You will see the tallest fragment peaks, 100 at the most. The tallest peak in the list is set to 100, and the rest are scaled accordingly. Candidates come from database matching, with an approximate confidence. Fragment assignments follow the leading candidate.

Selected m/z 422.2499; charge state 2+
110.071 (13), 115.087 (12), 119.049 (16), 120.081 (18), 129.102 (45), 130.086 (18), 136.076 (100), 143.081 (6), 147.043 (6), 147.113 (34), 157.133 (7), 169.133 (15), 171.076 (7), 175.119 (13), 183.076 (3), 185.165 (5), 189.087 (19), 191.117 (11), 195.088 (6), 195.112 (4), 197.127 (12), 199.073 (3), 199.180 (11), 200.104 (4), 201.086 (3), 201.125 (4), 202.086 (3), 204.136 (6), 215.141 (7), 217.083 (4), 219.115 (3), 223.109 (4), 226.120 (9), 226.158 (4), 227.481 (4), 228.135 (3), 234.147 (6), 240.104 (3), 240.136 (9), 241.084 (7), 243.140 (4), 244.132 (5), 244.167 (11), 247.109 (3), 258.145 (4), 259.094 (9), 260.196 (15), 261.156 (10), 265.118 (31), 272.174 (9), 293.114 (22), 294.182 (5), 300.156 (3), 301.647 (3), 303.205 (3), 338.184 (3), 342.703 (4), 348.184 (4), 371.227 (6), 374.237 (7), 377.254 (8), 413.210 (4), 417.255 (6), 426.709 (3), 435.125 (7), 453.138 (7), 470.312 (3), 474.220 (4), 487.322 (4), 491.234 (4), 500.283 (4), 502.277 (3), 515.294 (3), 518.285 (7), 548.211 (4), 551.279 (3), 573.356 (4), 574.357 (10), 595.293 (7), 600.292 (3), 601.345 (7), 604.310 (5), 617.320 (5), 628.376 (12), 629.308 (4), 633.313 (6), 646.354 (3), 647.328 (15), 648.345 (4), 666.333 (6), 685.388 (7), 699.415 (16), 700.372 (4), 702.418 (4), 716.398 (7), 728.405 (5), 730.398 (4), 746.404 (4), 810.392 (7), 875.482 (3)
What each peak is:
129.102 y1-H2O
130.086 y1-NH3
147.113 y1
199.180 a2
204.136 y2
300.156 y6-H2O²⁺
303.205 y3
374.237 y4
600.292 y6-NH3
617.320 y6
730.398 y7
Rank 1: ILQDAVGK (0.90)
Modified residues: none; Chemical formula: C37H66N10O12; Theoretical neutral mass: 842.4862 Da; Cleavages seen: 6 of 7; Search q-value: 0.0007; Organism: Bos taurus; Observed mass: 842.485 Da; Order taken from the database: Q3-D4

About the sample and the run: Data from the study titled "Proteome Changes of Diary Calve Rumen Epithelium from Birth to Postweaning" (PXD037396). Taxonomy: Bos taurus. Recorded for this sample: strain: Holstein; material: rumen epithelium. The peptides come from proteins digested with trypsin. The instrument was Q Exactive HF, and the fragmentation method was HCD.